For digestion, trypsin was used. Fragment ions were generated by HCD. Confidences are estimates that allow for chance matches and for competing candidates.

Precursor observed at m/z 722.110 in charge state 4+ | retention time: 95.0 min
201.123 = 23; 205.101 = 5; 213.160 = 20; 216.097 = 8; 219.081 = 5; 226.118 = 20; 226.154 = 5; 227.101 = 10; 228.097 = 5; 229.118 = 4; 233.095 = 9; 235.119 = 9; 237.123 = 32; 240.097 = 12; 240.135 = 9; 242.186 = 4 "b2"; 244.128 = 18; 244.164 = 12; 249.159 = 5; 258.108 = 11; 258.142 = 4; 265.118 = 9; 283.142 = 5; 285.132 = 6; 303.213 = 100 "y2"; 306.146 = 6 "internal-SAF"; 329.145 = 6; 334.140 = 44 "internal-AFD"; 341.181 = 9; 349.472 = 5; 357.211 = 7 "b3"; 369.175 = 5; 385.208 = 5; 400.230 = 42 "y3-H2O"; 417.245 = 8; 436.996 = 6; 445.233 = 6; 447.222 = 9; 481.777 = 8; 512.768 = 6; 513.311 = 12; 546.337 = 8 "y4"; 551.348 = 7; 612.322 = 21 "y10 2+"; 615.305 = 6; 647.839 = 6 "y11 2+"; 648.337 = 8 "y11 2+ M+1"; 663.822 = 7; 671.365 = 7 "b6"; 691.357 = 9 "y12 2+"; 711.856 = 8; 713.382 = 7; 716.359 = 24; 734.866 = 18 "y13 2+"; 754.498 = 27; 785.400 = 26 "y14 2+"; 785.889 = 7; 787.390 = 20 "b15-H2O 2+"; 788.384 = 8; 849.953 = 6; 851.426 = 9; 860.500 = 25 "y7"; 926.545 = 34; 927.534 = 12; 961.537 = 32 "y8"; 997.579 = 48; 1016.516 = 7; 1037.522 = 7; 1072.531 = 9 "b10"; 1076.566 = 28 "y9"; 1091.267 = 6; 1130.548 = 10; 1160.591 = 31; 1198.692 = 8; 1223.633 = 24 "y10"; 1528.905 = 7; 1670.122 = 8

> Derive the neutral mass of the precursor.
Subtract 1.00728 from the m/z and multiply the result by 4: 2884.411 Da.

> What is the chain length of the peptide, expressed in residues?
26 residues in total.

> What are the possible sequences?
1) LKDLNSQADSLMTSSAFDTSQVKDKR, confident, 99%